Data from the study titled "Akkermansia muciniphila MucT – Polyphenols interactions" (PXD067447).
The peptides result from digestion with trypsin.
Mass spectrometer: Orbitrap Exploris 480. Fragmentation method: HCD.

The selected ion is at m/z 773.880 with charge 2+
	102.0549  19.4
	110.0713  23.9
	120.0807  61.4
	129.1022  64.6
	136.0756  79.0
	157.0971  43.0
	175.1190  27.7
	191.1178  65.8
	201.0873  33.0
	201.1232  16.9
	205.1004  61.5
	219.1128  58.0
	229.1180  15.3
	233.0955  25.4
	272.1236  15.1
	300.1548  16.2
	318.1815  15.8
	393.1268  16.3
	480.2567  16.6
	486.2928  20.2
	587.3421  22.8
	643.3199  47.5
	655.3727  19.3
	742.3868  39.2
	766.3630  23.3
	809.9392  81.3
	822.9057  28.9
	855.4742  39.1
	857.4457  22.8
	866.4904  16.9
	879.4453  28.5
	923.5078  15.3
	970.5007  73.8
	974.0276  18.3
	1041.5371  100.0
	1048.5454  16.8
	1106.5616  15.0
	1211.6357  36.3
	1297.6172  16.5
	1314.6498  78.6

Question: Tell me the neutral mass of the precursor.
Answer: Mass (neutral) 1545.745 Da, computed as (m/z − 1.00728) × 2.

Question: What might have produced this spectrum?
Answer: TMCGLADLVYFSAR (90%)

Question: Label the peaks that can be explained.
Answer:
175.1190	y1+
480.2567	y4+
643.3199	y5+
742.3868	y6+
855.4742	y7+
970.5007	y8+
1041.5371	y9+
1211.6357	y11+
1314.6498	y12+
233.0955	b2+
393.1268	b4+
1297.6172	y12-NH3+
205.1004	a2+
201.1232	internal DL-CO
229.1180	internal DL
300.1548	internal LAD
120.0807	F immonium
136.0756	Y immonium